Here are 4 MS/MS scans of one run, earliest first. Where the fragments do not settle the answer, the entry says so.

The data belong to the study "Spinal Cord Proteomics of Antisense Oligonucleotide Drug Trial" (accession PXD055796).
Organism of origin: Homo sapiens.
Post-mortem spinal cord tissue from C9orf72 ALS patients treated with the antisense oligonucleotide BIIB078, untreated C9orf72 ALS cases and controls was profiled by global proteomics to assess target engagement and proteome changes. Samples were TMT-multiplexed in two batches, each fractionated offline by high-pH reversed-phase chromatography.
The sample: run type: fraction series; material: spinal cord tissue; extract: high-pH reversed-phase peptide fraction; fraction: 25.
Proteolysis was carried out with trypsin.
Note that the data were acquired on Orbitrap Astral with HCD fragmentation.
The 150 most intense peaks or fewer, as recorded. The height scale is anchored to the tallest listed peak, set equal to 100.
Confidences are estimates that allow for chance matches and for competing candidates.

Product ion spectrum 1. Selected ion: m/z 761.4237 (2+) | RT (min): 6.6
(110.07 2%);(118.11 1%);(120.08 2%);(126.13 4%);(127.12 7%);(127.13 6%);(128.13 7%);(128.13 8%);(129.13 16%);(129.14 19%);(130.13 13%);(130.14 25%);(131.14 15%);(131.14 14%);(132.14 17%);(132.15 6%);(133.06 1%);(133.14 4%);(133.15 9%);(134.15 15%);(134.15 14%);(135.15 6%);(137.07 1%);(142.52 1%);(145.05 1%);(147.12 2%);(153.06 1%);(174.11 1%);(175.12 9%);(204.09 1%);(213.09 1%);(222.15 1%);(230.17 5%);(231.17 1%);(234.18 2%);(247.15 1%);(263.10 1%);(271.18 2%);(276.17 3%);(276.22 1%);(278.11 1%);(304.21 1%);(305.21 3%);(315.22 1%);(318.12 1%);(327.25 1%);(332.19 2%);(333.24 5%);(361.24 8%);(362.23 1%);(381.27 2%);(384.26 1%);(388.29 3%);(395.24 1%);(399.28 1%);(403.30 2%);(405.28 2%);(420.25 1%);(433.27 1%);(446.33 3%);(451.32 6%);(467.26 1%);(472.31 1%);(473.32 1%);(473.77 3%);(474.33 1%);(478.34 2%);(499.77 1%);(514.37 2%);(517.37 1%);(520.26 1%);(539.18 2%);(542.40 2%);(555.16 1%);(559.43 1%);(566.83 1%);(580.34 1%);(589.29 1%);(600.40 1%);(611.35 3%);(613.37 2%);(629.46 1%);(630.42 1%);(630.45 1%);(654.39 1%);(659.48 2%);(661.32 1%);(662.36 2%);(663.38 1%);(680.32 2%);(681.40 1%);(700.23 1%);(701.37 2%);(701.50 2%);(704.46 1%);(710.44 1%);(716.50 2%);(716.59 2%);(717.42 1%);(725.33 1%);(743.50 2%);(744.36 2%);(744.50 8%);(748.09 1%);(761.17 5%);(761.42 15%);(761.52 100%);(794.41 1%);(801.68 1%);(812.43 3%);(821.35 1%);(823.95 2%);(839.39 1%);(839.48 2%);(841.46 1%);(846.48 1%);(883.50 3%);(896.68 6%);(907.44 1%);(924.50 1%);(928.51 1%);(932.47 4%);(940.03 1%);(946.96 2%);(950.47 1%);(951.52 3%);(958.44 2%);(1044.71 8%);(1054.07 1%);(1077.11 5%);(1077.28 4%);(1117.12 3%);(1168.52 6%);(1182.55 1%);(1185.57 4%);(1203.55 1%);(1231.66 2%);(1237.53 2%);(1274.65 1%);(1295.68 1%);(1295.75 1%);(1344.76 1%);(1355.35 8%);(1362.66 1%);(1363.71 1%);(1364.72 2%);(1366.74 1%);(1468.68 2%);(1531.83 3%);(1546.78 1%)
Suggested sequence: (tmtpro)-GAFTMVC(cam)K(tmtpro)
Est. probability: 0.70
Fragment assignments: imm(F) 120.08, tag reporter 126.13, tag reporter 127.12, tag reporter 127.13, tag reporter 128.13, tag reporter 128.13, tag reporter 129.13, tag reporter 129.14, tag reporter 130.13, tag reporter 130.14, tag reporter 131.14, tag reporter 131.14, tag reporter 132.14, tag reporter 132.15, tag reporter 133.14, tag reporter 133.15, tag reporter 134.15, tag reporter 134.15, tag reporter 135.15, cleaved tag 305.21, b1 362.23, a2 405.28, b2 433.27, y1 451.32, b3 580.34, y2 611.35, b4-18 663.38, b4 681.40, parent(2+) 761.42, b5-18 794.41, b5 812.43, y4 841.46, y5-18 924.50

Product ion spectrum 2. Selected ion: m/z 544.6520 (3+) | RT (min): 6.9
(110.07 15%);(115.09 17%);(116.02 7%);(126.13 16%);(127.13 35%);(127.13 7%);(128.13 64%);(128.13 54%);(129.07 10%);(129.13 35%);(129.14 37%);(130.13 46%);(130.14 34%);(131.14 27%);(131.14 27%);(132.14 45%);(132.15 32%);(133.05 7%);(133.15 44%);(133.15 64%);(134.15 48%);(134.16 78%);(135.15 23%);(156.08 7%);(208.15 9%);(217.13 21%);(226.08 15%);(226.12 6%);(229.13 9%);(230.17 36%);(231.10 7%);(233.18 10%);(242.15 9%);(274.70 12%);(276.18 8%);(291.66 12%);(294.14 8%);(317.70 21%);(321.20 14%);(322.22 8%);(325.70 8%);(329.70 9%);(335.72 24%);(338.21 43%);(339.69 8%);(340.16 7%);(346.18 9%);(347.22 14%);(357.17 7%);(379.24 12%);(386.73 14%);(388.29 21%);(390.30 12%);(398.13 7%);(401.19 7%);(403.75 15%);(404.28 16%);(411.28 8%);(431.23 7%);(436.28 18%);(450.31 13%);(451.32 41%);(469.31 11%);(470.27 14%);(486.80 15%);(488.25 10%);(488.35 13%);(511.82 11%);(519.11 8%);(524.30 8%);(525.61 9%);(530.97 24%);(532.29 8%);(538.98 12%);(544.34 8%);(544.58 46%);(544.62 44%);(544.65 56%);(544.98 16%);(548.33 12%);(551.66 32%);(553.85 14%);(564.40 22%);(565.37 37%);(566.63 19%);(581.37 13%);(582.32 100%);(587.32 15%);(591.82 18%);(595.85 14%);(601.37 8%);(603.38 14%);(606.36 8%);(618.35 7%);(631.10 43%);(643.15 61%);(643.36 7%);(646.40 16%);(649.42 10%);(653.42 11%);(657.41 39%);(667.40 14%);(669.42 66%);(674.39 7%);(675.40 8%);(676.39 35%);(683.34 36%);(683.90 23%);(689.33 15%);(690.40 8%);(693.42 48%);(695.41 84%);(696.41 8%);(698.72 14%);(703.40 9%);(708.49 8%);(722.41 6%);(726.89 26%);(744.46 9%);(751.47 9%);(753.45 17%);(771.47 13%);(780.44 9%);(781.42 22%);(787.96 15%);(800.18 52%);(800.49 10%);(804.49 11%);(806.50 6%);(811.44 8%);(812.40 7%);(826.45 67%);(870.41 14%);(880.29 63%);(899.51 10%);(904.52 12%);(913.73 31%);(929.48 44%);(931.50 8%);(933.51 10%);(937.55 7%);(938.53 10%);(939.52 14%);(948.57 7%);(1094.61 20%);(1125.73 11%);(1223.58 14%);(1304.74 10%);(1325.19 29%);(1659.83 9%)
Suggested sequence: (tmtpro)-YNLMIQNK(tmtpro)
Est. probability: 0.99
PTMs: a TMTpro tag on the N-terminus and a TMTpro tag on K8 | Mass error: -1.2 ppm | Intensity explained: 42% | Bonds covered: 6 of 7
Fragment assignments: tag reporter 126.13, tag reporter 127.13, tag reporter 127.13, tag reporter 128.13, tag reporter 128.13, tag reporter 129.13, tag reporter 129.14, tag reporter 130.13, tag reporter 130.14, tag reporter 131.14, tag reporter 131.14, tag reporter 132.14, tag reporter 132.15, tag reporter 133.15, tag reporter 133.15, tag reporter 134.15, tag reporter 134.16, tag reporter 135.15, y3(2+) 347.22, y4(2+) 403.75, y1 451.32, parent-17(3+) 538.98, parent(3+) 544.65, parent(3+)+i 544.98, y2-17 548.33, y2 565.37, b2 582.32, a3 667.40, y3-17 676.39, y3 693.42, b3 695.41, b3+i 696.41, y4 806.50, b4 826.45, y5 937.55, b5 939.52

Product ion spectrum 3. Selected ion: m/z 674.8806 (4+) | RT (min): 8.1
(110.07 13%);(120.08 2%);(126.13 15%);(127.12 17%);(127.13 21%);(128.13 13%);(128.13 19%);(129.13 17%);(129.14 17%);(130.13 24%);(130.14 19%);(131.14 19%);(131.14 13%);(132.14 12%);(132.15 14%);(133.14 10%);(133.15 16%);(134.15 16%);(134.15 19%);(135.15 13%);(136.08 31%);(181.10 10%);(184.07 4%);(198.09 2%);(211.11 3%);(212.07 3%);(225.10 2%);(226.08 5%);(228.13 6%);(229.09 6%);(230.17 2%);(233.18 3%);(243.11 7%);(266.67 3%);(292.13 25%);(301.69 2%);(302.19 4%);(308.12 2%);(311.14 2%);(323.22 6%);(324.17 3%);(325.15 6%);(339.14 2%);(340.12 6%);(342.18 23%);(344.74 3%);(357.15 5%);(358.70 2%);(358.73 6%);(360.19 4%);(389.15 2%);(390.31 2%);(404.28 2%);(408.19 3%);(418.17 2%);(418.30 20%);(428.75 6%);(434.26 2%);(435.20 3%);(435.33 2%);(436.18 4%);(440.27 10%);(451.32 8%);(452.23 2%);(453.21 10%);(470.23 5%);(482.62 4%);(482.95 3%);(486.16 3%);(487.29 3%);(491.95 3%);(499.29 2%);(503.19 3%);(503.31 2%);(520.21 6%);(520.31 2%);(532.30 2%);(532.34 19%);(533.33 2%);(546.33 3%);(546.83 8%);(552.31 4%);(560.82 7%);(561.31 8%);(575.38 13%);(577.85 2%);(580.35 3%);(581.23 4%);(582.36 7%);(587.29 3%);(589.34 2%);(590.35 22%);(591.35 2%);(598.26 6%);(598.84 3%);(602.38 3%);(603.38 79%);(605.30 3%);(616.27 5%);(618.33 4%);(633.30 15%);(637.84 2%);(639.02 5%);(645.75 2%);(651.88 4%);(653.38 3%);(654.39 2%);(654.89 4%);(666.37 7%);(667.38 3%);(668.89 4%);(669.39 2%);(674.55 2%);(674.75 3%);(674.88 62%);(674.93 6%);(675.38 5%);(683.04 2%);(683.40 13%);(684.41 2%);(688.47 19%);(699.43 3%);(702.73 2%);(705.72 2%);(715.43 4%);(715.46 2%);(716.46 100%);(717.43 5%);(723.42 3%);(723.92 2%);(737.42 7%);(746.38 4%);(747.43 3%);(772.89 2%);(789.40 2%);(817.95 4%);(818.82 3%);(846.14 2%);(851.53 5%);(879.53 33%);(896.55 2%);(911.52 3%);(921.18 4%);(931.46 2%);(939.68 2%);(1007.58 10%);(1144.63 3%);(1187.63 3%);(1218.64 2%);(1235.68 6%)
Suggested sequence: no reliable match

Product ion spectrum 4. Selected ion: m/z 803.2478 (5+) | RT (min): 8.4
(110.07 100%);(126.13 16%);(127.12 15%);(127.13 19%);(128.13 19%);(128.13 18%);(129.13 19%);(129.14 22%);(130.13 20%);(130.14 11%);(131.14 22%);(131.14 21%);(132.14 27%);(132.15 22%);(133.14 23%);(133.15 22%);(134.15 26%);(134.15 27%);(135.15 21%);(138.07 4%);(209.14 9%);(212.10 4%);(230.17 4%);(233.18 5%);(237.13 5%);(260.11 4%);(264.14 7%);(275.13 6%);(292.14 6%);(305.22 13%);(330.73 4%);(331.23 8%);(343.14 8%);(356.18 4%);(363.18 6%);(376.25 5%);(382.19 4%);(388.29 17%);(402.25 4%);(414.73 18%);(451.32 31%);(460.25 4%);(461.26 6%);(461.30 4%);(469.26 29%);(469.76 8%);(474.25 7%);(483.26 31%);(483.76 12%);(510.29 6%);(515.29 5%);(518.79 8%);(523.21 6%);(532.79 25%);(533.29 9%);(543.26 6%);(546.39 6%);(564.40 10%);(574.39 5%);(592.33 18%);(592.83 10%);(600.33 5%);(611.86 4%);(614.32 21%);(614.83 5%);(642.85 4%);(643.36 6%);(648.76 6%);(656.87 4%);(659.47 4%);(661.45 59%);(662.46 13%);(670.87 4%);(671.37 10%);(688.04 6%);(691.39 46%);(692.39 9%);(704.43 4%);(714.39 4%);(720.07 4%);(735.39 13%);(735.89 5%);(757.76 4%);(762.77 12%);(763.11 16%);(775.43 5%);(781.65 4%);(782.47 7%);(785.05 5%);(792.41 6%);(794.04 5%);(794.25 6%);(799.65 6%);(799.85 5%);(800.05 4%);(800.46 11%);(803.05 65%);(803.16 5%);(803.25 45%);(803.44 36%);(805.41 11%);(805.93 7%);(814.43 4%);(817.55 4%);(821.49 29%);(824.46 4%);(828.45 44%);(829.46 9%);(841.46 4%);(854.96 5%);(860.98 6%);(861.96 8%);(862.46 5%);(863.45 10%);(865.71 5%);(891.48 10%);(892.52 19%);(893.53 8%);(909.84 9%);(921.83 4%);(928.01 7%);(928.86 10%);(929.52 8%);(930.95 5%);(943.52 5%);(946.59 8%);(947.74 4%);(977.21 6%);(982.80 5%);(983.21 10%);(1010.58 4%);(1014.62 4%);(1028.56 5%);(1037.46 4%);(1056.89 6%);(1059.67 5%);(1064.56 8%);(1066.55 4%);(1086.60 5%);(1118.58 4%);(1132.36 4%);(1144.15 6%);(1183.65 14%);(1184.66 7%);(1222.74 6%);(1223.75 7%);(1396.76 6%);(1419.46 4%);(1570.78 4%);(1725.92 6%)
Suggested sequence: (tmtpro)-ALSDHHVYLEGTLLK(tmtpro)PNMVTPGHAC(cam)PIK(tmtpro) with an M+1 precursor
Est. probability: 0.99
PTMs: a TMTpro tag on the N-terminus, a TMTpro tag on K15, carbamidomethylation on C25 and a TMTpro tag on K28 | Intensity explained: 78% | Bonds covered: 21 of 27
Fragment assignments: imm(H) 110.07, tag reporter 126.13, tag reporter 127.12, tag reporter 127.13, tag reporter 128.13, tag reporter 128.13, tag reporter 129.13, tag reporter 129.14, tag reporter 130.13, tag reporter 130.14, tag reporter 131.14, tag reporter 131.14, tag reporter 132.14, tag reporter 132.15, tag reporter 133.14, tag reporter 133.15, tag reporter 134.15, tag reporter 134.15, tag reporter 135.15, int. HV-28 209.14, int. PN 212.10, int. HV 237.13, int. HH 275.13, int. PGH 292.14, y3(2+) 331.23, int. PNM 343.14, int. PGHA 363.18, b1 376.25, b5(2+) 414.73, y1 451.32, b6-18(2+) 474.25, b6(2+) 483.26, b6(2+)+i 483.76, y6(2+) 515.29, int. PGHAC(cam) 523.21, b7(2+) 532.79, b7(2+)+i 533.29, int. PNMVT 543.26, y2-18 546.39, y2 564.40, y8(2+) 592.33, y8(2+)+i 592.83, b8(2+) 614.32, b8(2+)+i 614.83, y9(2+) 642.85, y9(2+)+i 643.36, int. LLK(tmtpro) 659.47, y3 661.45, y3+i 662.46, b9(2+) 670.87, b9(2+)+i 671.37, b4 691.39, b4+i 692.39, y14(3+) 720.07, b10(2+) 735.39, b10(2+)+i 735.89, y15(3+) 757.76, b15(3+) 762.77, b15(3+)+i 763.11, parent-17(5+) 799.65, parent-17(5+)+i 799.85, a5 800.46, parent(5+) 803.05, parent(5+)+i 803.25, parent(5+)+2i 803.44, b12-18(2+) 805.41, y12-18(2+) 805.93, b12(2+) 814.43, y4 821.49, b5 828.45, b5+i 829.46, b13-18(2+) 861.96, b13-18(2+)+i 862.46, y13(2+) 863.45, y5 892.52, y5+i 893.53, b19(3+) 909.84, y20(3+) 928.86, b20(3+) 943.52, y21(3+) 983.21, y7 1086.60, y8 1183.65, y8+i 1184.66, y13 1725.92